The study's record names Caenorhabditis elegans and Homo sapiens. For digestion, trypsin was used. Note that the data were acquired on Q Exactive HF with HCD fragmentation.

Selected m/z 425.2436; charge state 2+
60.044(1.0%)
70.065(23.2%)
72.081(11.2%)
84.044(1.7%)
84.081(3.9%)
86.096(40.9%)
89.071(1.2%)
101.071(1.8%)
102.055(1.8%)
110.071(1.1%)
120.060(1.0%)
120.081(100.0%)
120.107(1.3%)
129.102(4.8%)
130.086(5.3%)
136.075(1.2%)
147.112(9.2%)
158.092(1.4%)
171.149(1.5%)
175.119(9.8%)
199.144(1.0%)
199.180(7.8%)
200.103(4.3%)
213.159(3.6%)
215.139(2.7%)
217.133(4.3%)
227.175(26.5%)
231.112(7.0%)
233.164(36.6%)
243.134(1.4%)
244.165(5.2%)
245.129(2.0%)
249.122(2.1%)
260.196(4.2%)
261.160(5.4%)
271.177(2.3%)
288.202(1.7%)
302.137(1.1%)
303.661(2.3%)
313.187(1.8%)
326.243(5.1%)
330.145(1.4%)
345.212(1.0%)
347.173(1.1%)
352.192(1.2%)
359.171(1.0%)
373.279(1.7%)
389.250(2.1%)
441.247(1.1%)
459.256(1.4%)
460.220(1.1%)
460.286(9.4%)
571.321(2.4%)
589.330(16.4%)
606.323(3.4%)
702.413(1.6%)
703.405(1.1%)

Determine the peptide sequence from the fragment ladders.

Neutral mass 848.473 Da (precursor m/z 425.2436, 2+).

y ions: C-terminus first, starting mass water plus a proton (19.018):
y1 175.119: +156.101 = R
y2 288.202: +113.083 = L/I
y3 389.250: +101.048 = T
y4 460.286: +71.036 = A
y5 589.330: +129.044 = E
y6 702.413: +113.083 = L/I
Delta mass, final y ion to intact peptide (MH+): 147.07 = F

The spectrum matches FLEATLR, whose calculated mass is 848.476 Da. The steps do not tell L from I, so the letters chosen there are not shown by the ladders.

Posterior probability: 99%
Peak labels: 84.044 -> immonium E-H2O | 86.096 -> immonium L/I | 102.055 -> immonium E | 120.081 -> immonium F | 158.092 -> y1-NH3+ | 175.119 -> y1+ | 215.139 -> internal TL | 233.164 -> a2+ | 243.134 -> internal LE | 261.160 -> b2+ | 271.177 -> y2-NH3+ | 288.202 -> y2+ | 302.137 -> internal EAT | 389.250 -> y3+ | 460.286 -> y4+ | 571.321 -> y5-H2O+ | 589.330 -> y5+ | 702.413 -> y6+